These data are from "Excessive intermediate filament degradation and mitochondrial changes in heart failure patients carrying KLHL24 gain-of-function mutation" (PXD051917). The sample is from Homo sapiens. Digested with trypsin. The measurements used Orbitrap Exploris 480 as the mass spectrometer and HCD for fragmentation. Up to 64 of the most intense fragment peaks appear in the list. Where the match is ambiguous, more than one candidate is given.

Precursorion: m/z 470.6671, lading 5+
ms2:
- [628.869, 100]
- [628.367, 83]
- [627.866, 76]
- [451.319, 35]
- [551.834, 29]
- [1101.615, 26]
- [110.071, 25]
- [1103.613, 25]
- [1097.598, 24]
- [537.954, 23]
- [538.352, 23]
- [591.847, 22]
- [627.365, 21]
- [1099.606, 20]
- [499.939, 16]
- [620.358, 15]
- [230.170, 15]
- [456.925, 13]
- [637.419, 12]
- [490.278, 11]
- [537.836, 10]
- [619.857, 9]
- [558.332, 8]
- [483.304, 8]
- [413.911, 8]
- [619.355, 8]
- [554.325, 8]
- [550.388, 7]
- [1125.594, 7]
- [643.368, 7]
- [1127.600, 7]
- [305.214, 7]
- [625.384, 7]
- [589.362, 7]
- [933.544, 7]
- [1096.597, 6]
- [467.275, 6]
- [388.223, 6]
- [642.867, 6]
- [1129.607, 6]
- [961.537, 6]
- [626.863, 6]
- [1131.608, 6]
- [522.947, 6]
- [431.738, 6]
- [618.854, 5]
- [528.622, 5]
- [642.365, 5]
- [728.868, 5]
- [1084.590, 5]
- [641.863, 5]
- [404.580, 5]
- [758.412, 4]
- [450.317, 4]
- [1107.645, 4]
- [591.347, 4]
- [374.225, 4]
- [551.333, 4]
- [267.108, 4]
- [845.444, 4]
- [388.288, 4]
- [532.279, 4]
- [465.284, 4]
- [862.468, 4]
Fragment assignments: 451.319 is y1, 551.834 is b4++, 110.071 is Imm-H, 537.954 is b8+++, 538.352 is y2, 499.939 is b7+++, 620.358 is b5++, 456.925 is b6+++, 483.304 is b3++, 413.911 is b5+++, 305.214 is whole tag, 625.384 is y3
Peptide call: [+304.2071]-K[+304.2071]NNHHEENISSK[+304.2071]
How sure: confident, 99%
Modified residues: a TMTpro tag on the N-terminus, a TMTpro tag on K1 and a TMTpro tag on K12 | Molecular formula: C82[13C]21H168N24[15N]6O31 | Calculated mass: 2348.3018 Da | Intensity explained: 24% | Cleavages seen: 9 of 11 | From protein: Spectrin alpha chain, non-erythrocytic 1 (SPTAN1, Q13813) | Position in protein: 1939-1950 | Taxon: Homo sapiens | Measured neutral mass: 2348.299 Da | Residues the ladder does not order: K1-N3